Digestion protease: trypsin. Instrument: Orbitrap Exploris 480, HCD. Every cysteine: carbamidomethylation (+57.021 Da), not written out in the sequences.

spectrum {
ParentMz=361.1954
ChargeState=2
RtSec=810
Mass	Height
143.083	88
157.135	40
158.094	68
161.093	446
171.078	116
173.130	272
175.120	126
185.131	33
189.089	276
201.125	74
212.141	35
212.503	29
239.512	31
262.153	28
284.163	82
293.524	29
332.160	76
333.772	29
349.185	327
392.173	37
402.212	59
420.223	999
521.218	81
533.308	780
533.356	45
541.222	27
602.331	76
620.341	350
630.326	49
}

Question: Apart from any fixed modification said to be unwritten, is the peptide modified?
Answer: No, nothing to report.

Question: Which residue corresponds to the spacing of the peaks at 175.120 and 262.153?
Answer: The interval measures 87.033 and matches serine (S), residue mass 87.032.

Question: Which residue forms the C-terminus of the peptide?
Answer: Arginine, written R.

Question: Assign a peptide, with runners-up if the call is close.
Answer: TSLASSR (99%)

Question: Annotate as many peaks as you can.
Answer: y4 at 420.223 | y5 at 533.308 | a2 at 161.093 | y6 at 620.341 | y3 at 349.185 | b2 at 189.089 | internal-SL-CO at 173.130 | y1 at 175.120 | b2-H2O at 171.078 | b3-H2O at 284.163 | y6-H2O at 602.331 | y3-NH3 at 332.160 | internal-SL at 201.125 | y1-NH3 at 158.094 | y4-H2O at 402.212 | internal-LA-CO at 157.135 | internal-LA at 185.131 | y2 at 262.153

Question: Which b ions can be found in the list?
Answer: b2.

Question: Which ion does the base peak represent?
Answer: Identity of m/z 420.223: y4 - the last 4 residues (ASSR), charge 1+.

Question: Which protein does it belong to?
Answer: Dynactin subunit 1 (LOC113492373, A0A7E5VBP3), residues 138 to 144; the same sequence is also encoded elsewhere (other genes: 1).

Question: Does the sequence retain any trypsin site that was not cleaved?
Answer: Missed cleavages: none.